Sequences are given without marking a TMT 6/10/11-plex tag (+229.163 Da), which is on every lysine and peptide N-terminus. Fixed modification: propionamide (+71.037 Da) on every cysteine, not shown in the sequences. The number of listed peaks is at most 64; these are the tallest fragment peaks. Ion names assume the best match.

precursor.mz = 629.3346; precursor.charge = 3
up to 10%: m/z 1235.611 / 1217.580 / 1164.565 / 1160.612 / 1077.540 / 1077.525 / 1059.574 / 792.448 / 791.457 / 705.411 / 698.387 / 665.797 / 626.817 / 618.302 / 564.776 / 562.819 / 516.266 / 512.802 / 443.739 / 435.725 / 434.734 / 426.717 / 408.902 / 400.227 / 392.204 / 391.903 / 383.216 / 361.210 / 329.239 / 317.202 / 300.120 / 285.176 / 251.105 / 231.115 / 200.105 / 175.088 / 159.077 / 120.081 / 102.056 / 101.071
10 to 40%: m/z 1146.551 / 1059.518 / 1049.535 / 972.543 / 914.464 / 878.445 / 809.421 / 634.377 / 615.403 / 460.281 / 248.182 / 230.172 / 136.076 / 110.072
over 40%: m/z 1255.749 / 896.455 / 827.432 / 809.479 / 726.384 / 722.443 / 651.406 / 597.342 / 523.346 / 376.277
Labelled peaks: 101.071 (imm Q), 102.056 (imm E), 110.072 (imm H), 120.081 (imm F), 136.076 (imm Y), 159.077 (SA internal), 200.105 (AQ internal), 230.172 (tag ion), 251.105 (SY internal), 361.210 (b(1)), 376.277 (y(1)), 460.281 (b(2)), 523.346 (y(2)), 597.342 (b(3)), 618.302 (b(9)^2), 634.377 (y(3)-NH3), 651.406 (y(3)), 698.387 (a(4)), 705.411 (y(4)-NH3), 722.443 (y(4)), 726.384 (b(4)), 791.457 (y(5)-H2O), 792.448 (y(5)-NH3), 809.421 (b(5)-H2O), 809.479 (y(5)), 827.432 (b(5)), 896.455 (b(6)-H2O), 914.464 (b(6)), 972.543 (y(6)), 1049.535 (a(7)), 1059.518 (b(7)-H2O), 1059.574 (y(7)), 1077.525 (b(7)), 1146.551 (b(8)-H2O), 1160.612 (y(8)), 1164.565 (b(8)), 1217.580 (b(9)-H2O)
First choice: MVHETSYSAQFK (99%)
PTMs: only the fixed ones
Elemental formula: C79[13C]8H134N18[15N]2O24S
Precursor error: +0.5 ppm
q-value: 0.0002
Protein match: Microtubule-associated protein 6 (Map6, Q7TSJ2)
Order not shown by the fragments: none

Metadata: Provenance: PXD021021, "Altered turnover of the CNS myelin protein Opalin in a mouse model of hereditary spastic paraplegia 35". Sample from Mus musculus. Experimental condition: material: brain myelin; mixed conditions: wild type and FA2H knockout at 6, 13 and 17 months. The digest was prepared with trypsin. Data were collected on LTQ Orbitrap Velos. The software merged each recognised isotope cluster into one peak at charge 1.